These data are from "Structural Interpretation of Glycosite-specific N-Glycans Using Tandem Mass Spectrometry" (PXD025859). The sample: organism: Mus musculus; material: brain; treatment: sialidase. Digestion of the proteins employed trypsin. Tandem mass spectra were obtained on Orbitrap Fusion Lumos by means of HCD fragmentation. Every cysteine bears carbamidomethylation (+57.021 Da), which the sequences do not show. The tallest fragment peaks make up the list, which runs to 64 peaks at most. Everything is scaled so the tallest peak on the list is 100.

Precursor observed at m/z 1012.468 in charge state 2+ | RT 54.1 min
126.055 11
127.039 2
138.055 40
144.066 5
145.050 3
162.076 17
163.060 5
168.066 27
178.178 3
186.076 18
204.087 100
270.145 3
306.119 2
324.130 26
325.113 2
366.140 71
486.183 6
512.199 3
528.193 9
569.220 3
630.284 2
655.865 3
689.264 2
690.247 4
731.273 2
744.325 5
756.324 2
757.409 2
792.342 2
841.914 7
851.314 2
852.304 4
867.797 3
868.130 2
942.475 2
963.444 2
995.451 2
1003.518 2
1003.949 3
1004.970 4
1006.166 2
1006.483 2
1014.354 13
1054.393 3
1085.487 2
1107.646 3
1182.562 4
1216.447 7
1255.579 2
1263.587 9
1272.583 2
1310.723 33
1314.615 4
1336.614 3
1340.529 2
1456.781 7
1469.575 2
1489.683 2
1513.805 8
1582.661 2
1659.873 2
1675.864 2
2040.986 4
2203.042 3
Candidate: no reliable match
Neutral mass: 2022.921 Da